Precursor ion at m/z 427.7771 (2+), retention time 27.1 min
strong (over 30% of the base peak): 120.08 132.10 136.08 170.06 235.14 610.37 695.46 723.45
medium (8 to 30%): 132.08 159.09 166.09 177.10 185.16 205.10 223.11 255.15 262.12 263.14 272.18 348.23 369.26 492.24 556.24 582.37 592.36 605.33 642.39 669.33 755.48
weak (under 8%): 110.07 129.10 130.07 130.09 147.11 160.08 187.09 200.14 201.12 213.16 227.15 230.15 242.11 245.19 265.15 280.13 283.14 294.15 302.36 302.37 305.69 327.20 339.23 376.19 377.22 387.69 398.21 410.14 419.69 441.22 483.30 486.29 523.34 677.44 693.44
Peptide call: VIRPGSIL
ID confidence: secure, 99%
Also possible: none
Formula: C39H71N11O10
Calculated mass: 853.5385 Da
Precursor mass error: +1.3 ppm
Intensity explained: 39%
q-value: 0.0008
Order not shown by the fragments: P4-G5
Identified fragments: 132.10: y1 +L; 245.19: y2 +I; 486.29: y5 +PGS; 642.39: y6 +R; 755.48: y7 +I; 213.16: b2 +VI; 369.26: b3 +R; 523.34: b5 +PG; 610.37: b6 +S; 305.69: b6++; 723.45: b7 +I; 592.36: b6-H2O; 185.16: a2; 582.37: a6; 695.46: a7; 242.11: PGS internal; 398.21: RPGS internal

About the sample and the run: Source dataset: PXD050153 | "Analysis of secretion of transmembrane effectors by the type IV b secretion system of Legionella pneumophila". Sample: Legionella pneumophila. Digested with trypsin. Spectra were acquired by HCD fragmentation; the instrument was Q Exactive.